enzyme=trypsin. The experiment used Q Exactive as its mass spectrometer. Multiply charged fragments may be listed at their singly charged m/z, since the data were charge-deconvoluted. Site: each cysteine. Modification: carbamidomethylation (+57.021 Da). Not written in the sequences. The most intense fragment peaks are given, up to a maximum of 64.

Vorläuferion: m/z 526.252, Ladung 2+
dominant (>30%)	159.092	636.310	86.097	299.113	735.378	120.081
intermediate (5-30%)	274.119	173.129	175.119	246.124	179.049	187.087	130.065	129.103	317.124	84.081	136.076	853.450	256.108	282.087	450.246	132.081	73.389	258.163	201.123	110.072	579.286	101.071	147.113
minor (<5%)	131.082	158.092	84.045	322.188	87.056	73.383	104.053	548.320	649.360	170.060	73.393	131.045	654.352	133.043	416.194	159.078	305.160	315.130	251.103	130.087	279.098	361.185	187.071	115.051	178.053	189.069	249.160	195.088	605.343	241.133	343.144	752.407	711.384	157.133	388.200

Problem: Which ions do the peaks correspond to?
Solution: 175.119 y1, 322.188 y2, 450.246 y3, 579.286 y4, 636.310 y5, 735.378 y6, 131.045 b1, 317.124 b2, 416.194 b3, 158.092 y1-NH3, 305.160 y2-NH3, 299.113 b2-H2O, 388.200 a3, 159.078 internal-GE-CO, 187.071 internal-GE, 315.130 internal-GEQ, 84.045 Imm-E-H2O, 101.071 Imm-Q, 120.081 Imm-F, 159.092 Imm-W

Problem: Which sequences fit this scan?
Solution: [+43.0058]-SWVGEQFR (probable, 90%)